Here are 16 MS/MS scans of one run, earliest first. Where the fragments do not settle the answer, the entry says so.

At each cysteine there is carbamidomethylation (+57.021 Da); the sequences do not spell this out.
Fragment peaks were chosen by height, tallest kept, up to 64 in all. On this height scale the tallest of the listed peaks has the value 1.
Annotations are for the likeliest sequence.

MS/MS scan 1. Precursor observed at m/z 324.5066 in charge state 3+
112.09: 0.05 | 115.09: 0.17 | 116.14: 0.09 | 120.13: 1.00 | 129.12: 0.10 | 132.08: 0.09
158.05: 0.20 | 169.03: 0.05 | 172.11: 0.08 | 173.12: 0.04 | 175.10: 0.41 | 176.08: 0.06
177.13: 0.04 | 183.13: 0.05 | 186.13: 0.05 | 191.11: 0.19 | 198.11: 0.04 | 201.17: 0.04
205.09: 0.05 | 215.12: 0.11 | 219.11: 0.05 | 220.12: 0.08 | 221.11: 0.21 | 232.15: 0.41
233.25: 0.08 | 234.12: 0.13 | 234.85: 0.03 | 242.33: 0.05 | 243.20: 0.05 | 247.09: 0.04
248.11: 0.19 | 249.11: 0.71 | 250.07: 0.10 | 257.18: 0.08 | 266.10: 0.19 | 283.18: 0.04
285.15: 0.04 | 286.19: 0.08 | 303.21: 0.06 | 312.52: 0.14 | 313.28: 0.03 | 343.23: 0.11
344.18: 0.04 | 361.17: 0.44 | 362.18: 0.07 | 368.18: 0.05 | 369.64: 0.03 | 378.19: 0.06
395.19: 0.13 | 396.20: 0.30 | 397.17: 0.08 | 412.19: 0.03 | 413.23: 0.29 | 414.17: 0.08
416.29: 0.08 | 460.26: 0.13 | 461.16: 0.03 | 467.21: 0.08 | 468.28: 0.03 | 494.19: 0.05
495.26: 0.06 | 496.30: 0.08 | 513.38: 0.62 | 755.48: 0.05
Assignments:
  120.13 imm. F
  249.11 b2-NH3
  361.17 y3
  175.10 y1
  232.15 y2
  396.20 b3-NH3
  413.23 b3
  158.05 y1-NH3
  266.10 b2
  395.19 b3-H2O
  460.26 y4
  343.23 y3-H2O
  215.12 y2-NH3
  414.17 b3 13C
  397.17 b3-NH3 13C
  362.18 y3 13C
  495.26 b4-NH3
  461.16 y4 13C
Peptide: QHFVVEGR
How sure: highly likely, 95%
Matched intensity: 55%; Bonds covered: 6 of 7; Order not shown by the fragments: Q1-H2

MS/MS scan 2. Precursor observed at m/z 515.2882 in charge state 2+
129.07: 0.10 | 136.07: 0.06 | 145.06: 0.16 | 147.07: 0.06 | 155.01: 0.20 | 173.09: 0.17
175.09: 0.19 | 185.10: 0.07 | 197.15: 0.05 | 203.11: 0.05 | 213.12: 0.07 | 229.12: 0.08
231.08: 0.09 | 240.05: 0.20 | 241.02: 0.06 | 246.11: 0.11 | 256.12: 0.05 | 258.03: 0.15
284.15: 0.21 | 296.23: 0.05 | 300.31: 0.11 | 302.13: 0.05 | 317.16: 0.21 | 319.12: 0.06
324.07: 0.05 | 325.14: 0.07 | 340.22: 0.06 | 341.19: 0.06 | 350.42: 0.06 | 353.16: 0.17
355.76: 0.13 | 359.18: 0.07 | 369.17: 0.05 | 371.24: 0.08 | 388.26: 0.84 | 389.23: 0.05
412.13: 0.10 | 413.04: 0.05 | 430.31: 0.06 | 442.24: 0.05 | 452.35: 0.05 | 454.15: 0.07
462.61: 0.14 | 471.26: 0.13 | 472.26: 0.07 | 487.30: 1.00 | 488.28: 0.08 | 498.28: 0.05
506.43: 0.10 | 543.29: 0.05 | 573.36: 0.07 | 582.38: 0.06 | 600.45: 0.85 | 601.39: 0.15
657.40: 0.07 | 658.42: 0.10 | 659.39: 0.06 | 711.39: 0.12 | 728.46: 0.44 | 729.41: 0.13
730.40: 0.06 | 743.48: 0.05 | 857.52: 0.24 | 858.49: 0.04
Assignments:
  487.30 y5
  600.45 y6
  388.26 y4
  728.46 y7
  857.52 y8
  284.15 b3-H2O
  317.16 y3
  155.01 b2-H2O
  175.09 y1
  173.09 b2
  145.06 a2
  601.39 y6 13C
  729.41 y7 13C
  711.39 y7-NH3
  246.11 y2
  506.43 precursor-H2O(2+)
  412.13 b4-H2O
  371.24 y4-NH3
  488.28 y5 13C
  229.12 y2-NH3
  430.31 b4
  582.38 y6-H2O
  543.29 b5
  389.23 y4 13C
  302.13 b3
  858.49 y8 13C
Peptide: ATEQLVAAAR
How sure: almost certain, 99%
Matched intensity: 66%; Bonds covered: 8 of 9; Order not shown by the fragments: A1-T2

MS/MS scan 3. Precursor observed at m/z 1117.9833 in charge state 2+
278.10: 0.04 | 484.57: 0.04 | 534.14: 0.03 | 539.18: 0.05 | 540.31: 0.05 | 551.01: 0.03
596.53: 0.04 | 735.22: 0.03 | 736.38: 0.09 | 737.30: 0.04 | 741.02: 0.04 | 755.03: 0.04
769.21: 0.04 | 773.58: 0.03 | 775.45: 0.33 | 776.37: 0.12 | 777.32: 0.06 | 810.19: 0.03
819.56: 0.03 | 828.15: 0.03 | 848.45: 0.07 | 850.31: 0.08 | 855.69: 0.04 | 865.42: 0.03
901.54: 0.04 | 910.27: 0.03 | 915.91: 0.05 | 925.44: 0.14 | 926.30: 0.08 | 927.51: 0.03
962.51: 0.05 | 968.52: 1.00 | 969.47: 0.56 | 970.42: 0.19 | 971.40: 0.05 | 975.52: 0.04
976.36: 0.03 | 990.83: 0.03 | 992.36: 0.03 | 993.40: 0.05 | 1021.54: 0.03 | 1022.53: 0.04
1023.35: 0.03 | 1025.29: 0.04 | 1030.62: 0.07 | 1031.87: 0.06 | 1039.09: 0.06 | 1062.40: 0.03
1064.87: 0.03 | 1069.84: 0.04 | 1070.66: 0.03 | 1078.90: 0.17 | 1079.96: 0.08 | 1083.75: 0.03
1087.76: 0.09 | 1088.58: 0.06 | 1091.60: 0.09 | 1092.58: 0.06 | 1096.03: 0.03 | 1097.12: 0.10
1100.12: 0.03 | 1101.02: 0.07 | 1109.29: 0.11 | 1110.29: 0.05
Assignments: none
Peptide: unidentified

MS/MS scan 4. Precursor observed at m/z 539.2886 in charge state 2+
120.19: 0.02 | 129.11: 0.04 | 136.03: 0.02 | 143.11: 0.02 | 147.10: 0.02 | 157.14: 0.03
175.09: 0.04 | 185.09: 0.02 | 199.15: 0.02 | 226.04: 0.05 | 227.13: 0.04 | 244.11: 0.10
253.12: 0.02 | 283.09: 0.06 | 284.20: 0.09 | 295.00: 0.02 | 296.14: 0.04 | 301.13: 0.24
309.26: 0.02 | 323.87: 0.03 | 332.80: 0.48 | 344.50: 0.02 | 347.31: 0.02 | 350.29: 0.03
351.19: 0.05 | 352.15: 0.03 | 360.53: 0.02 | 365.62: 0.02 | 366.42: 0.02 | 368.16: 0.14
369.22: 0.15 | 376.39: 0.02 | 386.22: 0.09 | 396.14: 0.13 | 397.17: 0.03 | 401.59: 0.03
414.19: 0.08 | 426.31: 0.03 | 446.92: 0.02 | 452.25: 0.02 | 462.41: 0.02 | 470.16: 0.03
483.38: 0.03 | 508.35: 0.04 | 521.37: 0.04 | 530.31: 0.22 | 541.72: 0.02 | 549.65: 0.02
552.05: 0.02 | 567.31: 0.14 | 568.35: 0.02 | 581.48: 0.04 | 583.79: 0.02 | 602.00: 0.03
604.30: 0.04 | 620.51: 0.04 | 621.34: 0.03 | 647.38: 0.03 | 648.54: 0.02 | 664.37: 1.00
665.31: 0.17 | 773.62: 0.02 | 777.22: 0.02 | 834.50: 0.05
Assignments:
  664.37 y6
  332.80 y6(2+)
  530.31 precursor-H2O(2+)
  665.31 y6 13C
  396.14 b5-H2O
  244.11 b3
  386.22 a5
  414.19 b5
  834.50 y8
  226.04 b3-H2O
  129.11 b2
  175.09 y1
  647.38 y6-NH3
  397.17 b5-H2O 13C
  157.14 y1-H2O
Peptide: GADAVAALFSR
How sure: less likely, 30%
Alternative assignments: anything else [more likely than not, 70%]

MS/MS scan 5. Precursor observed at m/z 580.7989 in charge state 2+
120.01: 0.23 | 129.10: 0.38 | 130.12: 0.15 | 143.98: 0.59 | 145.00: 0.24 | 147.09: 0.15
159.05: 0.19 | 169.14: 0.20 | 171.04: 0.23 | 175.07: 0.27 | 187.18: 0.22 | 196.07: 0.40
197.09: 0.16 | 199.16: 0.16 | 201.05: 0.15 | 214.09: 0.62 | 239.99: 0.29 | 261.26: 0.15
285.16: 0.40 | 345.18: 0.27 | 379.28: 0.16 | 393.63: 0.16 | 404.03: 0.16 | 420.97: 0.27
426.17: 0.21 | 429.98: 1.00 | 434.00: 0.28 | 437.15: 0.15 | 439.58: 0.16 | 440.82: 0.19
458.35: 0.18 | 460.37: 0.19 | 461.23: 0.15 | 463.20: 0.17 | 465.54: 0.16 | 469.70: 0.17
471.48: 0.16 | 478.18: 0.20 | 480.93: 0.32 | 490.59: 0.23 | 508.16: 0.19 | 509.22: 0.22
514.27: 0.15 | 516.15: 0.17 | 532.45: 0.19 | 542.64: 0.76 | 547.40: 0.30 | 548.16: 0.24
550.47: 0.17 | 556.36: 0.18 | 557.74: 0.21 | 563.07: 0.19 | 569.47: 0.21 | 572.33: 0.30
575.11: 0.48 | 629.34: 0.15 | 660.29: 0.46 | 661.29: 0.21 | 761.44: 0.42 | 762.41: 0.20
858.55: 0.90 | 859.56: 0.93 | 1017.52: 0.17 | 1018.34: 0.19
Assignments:
  429.98 y8(2+)
  858.55 y8
  214.09 b3-H2O
  660.29 y6
  761.44 y7
  285.16 b4-H2O
  547.40 y5
  175.07 y1
  345.18 y3
  145.00 b2
  661.29 y6 13C
  762.41 y7 13C
Peptide: GSSAPTISDVAR
How sure: almost certain, 99%
Matched intensity: 30%; Bonds covered: 7 of 11; Order not shown by the fragments: G1-S2, S3-A4, S8-D9, V10-A11

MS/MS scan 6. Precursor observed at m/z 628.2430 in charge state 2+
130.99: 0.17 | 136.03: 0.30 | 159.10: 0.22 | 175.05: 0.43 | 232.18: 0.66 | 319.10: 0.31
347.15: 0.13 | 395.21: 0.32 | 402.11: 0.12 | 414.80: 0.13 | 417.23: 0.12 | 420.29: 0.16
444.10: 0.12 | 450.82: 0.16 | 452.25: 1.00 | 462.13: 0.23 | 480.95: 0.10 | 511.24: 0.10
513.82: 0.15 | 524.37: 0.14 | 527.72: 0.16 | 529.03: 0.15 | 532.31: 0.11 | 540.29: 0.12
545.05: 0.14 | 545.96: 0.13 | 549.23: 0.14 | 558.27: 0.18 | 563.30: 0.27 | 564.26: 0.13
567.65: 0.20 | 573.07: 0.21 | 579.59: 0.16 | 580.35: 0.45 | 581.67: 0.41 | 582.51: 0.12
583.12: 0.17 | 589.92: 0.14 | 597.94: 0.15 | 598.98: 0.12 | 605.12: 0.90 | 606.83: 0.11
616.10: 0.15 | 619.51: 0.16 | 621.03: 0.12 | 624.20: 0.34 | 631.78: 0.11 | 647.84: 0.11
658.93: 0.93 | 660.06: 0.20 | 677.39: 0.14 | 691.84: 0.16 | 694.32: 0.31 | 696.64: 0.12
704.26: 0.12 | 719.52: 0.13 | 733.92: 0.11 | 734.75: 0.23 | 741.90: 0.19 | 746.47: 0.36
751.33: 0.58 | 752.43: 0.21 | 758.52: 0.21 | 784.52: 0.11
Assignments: none
Peptide: no confident match

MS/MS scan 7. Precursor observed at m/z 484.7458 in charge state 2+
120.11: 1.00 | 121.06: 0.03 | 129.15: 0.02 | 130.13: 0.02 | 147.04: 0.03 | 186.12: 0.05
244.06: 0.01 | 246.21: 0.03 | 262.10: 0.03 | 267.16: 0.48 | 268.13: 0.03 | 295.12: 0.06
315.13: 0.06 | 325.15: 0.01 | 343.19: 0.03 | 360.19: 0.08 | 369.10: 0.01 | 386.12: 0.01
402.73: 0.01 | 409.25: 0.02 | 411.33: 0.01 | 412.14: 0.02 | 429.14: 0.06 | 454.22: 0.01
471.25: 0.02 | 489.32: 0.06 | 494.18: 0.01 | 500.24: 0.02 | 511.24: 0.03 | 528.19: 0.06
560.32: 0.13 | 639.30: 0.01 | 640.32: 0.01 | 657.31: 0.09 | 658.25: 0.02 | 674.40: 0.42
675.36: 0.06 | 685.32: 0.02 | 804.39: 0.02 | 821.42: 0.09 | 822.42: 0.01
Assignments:
  267.16 a2
  674.40 y6
  560.32 y5
  821.42 y7
  657.31 y6-NH3
  360.19 y3
  295.12 b2
  675.36 y6 13C
  489.32 y4
  246.21 y2
  147.04 y1
  343.19 y3-NH3
  471.25 y4-H2O
  658.25 y6-NH3 13C
Peptide: FFNAENVK
How sure: almost certain, 99%
Matched intensity: 50%; Bonds covered: 7 of 7; Order not shown by the fragments: none

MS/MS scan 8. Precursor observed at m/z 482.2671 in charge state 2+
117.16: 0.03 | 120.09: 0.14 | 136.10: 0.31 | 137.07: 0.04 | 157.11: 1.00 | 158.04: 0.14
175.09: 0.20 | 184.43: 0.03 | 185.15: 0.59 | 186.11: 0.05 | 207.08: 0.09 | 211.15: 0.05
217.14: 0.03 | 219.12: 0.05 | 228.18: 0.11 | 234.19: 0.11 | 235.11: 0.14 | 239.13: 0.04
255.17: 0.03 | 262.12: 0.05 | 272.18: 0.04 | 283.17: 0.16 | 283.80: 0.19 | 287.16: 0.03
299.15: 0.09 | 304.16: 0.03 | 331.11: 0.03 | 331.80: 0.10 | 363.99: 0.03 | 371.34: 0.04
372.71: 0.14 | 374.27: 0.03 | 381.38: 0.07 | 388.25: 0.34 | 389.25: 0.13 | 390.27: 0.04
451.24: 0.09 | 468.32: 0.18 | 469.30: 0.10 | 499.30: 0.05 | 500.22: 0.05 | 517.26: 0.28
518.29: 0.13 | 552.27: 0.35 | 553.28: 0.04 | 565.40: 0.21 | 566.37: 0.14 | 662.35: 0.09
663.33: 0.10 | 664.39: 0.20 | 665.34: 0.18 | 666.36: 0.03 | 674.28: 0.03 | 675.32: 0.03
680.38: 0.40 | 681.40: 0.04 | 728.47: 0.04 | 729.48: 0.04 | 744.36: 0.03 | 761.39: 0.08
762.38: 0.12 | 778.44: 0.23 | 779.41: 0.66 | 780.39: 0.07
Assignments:
  157.11 a2 or y1-H2O
  779.41 y6
  185.15 b2
  680.38 y5
  552.27 y4
  175.09 y1
  120.09 imm. F
  762.38 y6-NH3
  663.33 y5-NH3
  451.24 y3
  662.35 y5-H2O
  761.39 y6-H2O or a7
  780.39 y6 13C
  681.40 y5 13C
  553.28 y4 13C
  287.16 y2-NH3
  304.16 y2
Peptide: ALVQTFER
How sure: almost certain, 98%
Matched intensity: 47%; Bonds covered: 6 of 7; Order not shown by the fragments: A1-L2

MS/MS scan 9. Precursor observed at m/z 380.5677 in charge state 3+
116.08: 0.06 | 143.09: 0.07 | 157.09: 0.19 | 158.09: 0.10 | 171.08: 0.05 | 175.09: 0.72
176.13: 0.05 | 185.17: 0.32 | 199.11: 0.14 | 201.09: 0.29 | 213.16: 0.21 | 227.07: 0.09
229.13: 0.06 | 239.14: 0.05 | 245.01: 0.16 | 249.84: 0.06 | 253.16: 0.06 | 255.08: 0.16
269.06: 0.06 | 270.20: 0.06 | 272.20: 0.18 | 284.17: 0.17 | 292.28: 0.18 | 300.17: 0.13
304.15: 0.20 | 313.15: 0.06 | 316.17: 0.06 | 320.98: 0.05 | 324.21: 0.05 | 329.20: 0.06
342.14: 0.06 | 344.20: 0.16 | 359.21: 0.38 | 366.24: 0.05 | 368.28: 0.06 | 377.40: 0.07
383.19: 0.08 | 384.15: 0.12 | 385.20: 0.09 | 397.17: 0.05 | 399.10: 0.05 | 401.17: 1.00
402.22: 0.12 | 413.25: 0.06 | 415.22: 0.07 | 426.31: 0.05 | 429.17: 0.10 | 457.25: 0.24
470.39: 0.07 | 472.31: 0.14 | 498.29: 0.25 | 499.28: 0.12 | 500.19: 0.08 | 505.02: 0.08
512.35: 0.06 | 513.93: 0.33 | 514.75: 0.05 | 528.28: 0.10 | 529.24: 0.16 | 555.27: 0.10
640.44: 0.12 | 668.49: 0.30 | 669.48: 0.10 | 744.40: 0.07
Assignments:
  175.09 y1
  359.21 y3
  513.93 y9(2+)
  668.49 b6
  498.29 b4
  457.25 y8(2+)
  157.09 y1-H2O
  272.20 y2
  529.24 y5
  199.11 a2
  472.31 y4
  669.48 b6 13C
  227.07 b2
  383.19 b3
  342.14 y3-NH3
  366.24 b3-NH3
Peptide: LLRDLGLSPR
How sure: almost certain, 99%
Matched intensity: 38%; Bonds covered: 9 of 9; Order not shown by the fragments: none

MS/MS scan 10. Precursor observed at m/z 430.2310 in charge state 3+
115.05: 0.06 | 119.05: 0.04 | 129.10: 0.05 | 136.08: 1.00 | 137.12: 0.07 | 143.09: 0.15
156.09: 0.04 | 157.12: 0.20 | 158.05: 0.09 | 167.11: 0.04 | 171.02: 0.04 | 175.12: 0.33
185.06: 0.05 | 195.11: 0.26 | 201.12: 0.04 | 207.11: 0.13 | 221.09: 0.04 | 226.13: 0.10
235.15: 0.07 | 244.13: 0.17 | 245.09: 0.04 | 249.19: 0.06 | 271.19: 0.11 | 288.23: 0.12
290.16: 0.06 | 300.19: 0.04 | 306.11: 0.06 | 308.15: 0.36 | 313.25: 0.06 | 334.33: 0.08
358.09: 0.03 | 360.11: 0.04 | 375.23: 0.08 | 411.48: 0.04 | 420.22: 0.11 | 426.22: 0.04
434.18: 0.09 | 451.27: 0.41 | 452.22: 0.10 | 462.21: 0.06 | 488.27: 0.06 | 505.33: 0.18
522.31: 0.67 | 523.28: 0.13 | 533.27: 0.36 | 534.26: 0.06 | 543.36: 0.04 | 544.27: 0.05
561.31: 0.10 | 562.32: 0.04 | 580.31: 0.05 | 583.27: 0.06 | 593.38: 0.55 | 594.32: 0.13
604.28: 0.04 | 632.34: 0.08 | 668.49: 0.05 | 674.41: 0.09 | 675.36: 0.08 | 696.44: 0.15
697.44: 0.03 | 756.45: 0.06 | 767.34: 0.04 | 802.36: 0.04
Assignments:
  136.08 imm. Y
  522.31 y4
  593.38 y5
  451.27 y3
  533.27 b6
  308.15 b3
  175.12 y1
  195.11 b2
  157.12 y1-H2O
  505.33 y4-NH3
  696.44 b7
  594.32 y5 13C
  523.28 y4 13C
  288.23 y2
  271.19 y2-NH3
  226.13 y3(2+)
  452.22 y3 13C
  375.23 b8-H2O(2+)
  462.21 b5
  290.16 b3-H2O
  534.26 b6 13C
  756.45 y6
  767.34 b8
  167.11 a2
  697.44 b7 13C
Peptide: GHLPGAYAAYLR
How sure: almost certain, 99%
Matched intensity: 69%; Bonds covered: 9 of 11; Order not shown by the fragments: G1-H2, P4-G5

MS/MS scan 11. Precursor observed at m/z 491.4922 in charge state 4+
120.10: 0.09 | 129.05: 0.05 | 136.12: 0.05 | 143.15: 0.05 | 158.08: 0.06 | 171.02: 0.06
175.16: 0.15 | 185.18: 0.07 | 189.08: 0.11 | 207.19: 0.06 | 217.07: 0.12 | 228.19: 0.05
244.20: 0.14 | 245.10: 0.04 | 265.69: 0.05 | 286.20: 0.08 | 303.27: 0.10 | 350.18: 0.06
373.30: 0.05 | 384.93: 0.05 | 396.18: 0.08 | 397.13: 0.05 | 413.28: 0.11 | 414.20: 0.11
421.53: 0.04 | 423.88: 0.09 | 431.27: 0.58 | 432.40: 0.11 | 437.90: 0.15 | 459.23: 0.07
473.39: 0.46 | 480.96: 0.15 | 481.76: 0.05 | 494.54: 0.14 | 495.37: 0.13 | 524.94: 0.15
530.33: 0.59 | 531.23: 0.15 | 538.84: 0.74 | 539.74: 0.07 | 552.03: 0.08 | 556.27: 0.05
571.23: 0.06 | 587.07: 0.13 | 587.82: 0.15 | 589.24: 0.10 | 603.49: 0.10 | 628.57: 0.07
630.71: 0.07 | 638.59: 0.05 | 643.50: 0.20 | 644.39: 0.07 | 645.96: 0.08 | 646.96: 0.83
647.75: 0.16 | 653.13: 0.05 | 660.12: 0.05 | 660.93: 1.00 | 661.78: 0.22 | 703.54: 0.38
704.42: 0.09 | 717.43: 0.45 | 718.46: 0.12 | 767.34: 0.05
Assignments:
  660.93 y12(2+)
  530.33 b5 or y10(2+)
  431.27 y4 or b4
  717.43 y13(2+)
  643.50 b6
  175.16 y1
  494.54 b9-H2O(2+)
  413.28 b4-H2O or y4-H2O
  644.39 b6 13C
Peptide: TEAEVITCTLVEEGAQGR
How sure: less likely, 25%
Alternative assignments: anything else [more likely than not, 75%]

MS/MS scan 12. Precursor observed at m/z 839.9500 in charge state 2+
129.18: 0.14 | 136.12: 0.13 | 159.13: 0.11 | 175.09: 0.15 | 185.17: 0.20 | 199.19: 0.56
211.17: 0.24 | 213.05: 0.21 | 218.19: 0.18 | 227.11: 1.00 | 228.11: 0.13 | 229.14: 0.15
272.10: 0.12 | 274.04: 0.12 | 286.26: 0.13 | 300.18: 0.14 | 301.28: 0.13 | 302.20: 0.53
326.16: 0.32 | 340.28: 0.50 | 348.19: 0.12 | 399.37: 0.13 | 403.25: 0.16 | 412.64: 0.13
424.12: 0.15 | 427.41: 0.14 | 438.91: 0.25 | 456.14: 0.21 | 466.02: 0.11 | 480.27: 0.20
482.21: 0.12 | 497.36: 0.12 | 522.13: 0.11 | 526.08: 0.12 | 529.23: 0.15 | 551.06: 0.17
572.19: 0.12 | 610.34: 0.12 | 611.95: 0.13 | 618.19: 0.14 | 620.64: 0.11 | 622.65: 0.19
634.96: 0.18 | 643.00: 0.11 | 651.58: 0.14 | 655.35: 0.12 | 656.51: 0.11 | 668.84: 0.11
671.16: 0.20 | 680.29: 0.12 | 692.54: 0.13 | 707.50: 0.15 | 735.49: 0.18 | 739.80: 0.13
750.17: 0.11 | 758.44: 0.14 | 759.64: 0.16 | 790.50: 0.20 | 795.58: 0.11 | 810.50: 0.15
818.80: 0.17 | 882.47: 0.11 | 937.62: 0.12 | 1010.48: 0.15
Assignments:
  227.11 b2
  199.19 a2
  340.28 b3
  480.27 y4
  218.19 y2
  810.50 y8
  300.18 y3-NH3
  129.18 y1-H2O
  136.12 imm. Y
  655.35 a6
Peptide: ILIVEDDASTAAYVAK
How sure: almost certain, 99%
Matched intensity: 27%; Bonds covered: 5 of 15; Order not shown by the fragments: V4-A8, S9-A12, Y13-V14, A15-K16

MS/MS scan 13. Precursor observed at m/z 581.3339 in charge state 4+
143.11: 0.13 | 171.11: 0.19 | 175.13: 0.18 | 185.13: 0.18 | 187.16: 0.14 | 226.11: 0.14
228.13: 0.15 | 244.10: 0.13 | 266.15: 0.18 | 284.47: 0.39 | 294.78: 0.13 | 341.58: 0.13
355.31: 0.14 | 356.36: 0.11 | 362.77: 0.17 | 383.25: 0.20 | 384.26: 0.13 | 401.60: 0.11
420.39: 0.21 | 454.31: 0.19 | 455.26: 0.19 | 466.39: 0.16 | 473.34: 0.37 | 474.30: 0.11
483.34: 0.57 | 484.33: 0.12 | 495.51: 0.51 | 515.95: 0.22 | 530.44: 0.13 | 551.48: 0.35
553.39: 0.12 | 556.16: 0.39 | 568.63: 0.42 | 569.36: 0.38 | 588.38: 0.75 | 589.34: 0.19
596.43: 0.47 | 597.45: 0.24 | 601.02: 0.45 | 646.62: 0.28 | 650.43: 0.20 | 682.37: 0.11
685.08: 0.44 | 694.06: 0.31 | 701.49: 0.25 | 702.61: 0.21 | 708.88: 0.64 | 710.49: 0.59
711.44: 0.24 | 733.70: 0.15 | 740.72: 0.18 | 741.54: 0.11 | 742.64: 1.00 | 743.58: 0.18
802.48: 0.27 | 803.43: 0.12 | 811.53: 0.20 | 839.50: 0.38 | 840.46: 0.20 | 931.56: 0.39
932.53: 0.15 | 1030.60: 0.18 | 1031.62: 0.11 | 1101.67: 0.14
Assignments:
  742.64 y12(2+)
  495.51 y12(3+)
  839.50 b8
  646.62 b12(2+)
  420.39 b8(2+)
  840.46 b8 13C
  811.53 a8
  454.31 b4
  171.11 b3(2+)
  175.13 y1
  228.13 b2
  553.39 b10-H2O(2+)
Peptide: RALLSLNARKPAEEWAELVR
How sure: about even, 45%
Alternative assignments: GRGIVLNEPSVVAVETINGIKR selected as M+1 [less likely, 20%]; anything else [less likely, 35%]

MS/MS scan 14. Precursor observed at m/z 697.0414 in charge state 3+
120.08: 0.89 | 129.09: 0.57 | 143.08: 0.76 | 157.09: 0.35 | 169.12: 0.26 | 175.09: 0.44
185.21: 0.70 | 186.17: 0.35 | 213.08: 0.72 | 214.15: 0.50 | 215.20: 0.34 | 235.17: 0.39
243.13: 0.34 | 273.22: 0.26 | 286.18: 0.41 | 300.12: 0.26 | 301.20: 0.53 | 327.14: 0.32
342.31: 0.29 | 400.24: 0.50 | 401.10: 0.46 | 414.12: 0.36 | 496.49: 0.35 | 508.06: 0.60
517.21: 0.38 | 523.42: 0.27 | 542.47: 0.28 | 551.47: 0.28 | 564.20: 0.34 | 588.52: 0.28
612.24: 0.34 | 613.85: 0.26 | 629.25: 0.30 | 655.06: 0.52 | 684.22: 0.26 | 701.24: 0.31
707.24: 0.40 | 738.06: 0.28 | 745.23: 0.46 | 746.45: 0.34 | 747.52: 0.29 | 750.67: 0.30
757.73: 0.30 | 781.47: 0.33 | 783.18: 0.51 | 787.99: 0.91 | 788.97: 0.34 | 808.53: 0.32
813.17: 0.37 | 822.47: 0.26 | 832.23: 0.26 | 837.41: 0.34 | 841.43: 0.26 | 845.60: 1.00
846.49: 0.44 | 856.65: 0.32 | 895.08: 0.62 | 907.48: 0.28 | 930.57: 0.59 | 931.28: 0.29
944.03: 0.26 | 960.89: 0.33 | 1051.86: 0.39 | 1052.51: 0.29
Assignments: none
Peptide: unidentified

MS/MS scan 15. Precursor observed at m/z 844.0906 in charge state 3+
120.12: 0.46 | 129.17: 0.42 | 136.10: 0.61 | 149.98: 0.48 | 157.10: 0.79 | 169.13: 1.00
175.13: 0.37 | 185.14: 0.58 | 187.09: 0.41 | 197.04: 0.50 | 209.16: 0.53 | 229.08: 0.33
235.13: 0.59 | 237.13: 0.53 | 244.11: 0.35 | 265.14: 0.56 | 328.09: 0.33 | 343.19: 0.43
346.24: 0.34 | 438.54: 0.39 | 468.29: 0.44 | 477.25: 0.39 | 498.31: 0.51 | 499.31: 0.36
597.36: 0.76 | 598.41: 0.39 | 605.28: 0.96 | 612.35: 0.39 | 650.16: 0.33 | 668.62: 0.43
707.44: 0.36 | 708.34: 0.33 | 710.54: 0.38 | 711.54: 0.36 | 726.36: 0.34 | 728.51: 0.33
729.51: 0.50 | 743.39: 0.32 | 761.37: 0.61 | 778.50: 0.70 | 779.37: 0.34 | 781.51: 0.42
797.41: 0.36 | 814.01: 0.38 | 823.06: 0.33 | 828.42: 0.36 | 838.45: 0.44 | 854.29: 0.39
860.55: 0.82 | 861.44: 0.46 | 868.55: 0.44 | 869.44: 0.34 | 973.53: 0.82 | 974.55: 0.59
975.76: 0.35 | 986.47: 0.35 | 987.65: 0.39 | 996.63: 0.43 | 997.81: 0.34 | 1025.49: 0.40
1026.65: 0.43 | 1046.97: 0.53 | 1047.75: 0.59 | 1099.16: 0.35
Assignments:
  605.28 y6 or b5
  860.55 y8
  973.53 y9
  761.37 y7
  136.10 imm. Y
  235.13 b2
  974.55 y9 13C
  265.14 y2
  149.98 y1
  861.44 y8 13C
  477.25 b4
Peptide: YALEQPEGVDINEVIVRPTAADM
How sure: highly likely, 90%
Matched intensity: 23%; Bonds covered: 7 of 22; Order not shown by the fragments: Y1-A2, L3-E4, Q5-V14, R17-A21

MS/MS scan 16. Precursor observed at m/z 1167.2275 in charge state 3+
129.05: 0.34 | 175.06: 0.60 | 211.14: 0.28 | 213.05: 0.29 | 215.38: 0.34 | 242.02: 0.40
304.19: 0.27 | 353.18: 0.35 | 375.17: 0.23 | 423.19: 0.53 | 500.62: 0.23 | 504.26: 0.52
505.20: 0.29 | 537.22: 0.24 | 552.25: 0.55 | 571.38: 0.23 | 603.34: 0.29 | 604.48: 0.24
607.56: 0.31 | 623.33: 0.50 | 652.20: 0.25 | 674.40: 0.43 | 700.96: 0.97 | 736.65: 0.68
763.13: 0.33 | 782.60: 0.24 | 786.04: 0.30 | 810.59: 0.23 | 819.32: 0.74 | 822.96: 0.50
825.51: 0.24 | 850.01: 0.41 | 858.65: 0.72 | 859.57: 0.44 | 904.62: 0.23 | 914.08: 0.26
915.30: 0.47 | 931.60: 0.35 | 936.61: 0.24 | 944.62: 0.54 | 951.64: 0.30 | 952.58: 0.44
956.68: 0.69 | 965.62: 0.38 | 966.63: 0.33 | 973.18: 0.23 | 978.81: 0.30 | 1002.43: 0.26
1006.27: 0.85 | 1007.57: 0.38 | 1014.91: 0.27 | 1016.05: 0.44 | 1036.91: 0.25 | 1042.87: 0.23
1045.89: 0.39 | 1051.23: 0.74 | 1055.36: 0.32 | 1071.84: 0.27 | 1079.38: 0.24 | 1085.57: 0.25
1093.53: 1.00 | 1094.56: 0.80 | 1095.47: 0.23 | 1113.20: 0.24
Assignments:
  1093.53 b11
  1094.56 b11 13C
  858.65 b17(2+)
  175.06 y1
  504.26 y4
  822.96 b16(2+)
  915.30 b18(2+)
  674.40 y6
  965.62 b19(2+)
  931.60 y8
  129.05 a1
  786.04 y15(2+)
  603.34 y5
  304.19 y2
  1014.91 b20(2+)
  1002.43 y9
  537.22 y10(2+)
  375.17 y3
Peptide: RSGADFGAMAEPPVEEALTVAPTEAAEQAVEAER
How sure: almost certain, 99%
Matched intensity: 31%; Bonds covered: 15 of 33; Order not shown by the fragments: R1-E11, P12-E16, A21-E24, E27-Q28

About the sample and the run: Species listed for the study: Rhizobium sp. Leaf68 and Sphingomonas sp. Leaf257. The proteins had been digested by trypsin. The fragmentation method was HCD, and the measurements were made on Orbitrap Fusion. Low-resolution MS/MS; allow 0.5 m/z on fragment masses.